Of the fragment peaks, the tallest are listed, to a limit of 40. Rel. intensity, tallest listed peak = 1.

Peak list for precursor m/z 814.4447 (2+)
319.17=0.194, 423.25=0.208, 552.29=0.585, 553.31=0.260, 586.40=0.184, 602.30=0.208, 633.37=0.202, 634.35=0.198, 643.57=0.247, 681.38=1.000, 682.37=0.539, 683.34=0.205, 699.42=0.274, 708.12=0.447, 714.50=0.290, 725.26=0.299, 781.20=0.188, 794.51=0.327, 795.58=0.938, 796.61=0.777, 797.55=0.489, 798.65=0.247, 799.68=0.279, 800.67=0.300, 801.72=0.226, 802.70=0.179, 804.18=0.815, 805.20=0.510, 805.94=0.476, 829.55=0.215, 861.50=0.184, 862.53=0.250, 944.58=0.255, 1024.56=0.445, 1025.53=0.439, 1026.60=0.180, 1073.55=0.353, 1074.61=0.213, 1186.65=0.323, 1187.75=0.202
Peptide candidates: {"NVEVIEDDKQGIIR": "probable"}
Modifications: none; Chemical formula: C69H118N20O25; Theoretical neutral mass: 1626.8577 Da; Matched intensity: 22%; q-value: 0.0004; Observed mass: 1626.875 Da
Fragment ions:
mz,ion
586.40,y5
714.50,y6
829.55,y7
944.58,y8
1073.55,y9
1186.65,y10
643.57,y11²⁺
708.12,y12²⁺
1024.56,b9-H2O
1074.61,y9 isotope
1187.75,y10 isotope

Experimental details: Species in the dataset: Streptococcus agalactiae FSL S3-026 and Streptococcus dysgalactiae subsp. equisimilis SK1249. The sample was digested using trypsin. Fragments were measured at unit resolution, so match them within 0.5 m/z.